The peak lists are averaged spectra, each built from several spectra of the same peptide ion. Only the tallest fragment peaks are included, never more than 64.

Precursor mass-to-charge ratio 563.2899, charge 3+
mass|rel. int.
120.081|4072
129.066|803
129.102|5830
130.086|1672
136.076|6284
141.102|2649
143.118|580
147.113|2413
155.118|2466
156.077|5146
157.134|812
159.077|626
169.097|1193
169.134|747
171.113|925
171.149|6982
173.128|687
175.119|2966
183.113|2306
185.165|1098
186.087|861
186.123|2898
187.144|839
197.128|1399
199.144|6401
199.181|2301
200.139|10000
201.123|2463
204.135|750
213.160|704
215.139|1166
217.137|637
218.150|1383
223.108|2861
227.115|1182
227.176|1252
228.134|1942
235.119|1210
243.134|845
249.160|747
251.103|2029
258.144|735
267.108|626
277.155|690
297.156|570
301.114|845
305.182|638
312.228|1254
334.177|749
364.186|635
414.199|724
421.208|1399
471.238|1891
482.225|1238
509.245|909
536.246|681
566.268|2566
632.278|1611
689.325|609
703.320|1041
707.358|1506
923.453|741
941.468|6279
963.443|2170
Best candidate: VVILGQDPYHGPGQAH, 99%
Theoretical neutral mass: 1686.8478 Da
Explained intensity: 31%
Bond coverage: 9 of 15
Order taken from the database: G5-D7, P8-Y9, P12-Q14
Matched peaks:
171.15 → a2
199.14 → b2
136.08 → Y immonium
156.08 → y1
566.27 → y6
963.44 → y9
632.28 → y12^2
312.23 → b3
482.23 → y9^2
227.12 → y2
703.32 → y7
509.25 → y5
301.11 → internal-GQD
414.20 → internal-LGQD

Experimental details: Source organism: Escherichia coli. Fragmentation: HCD.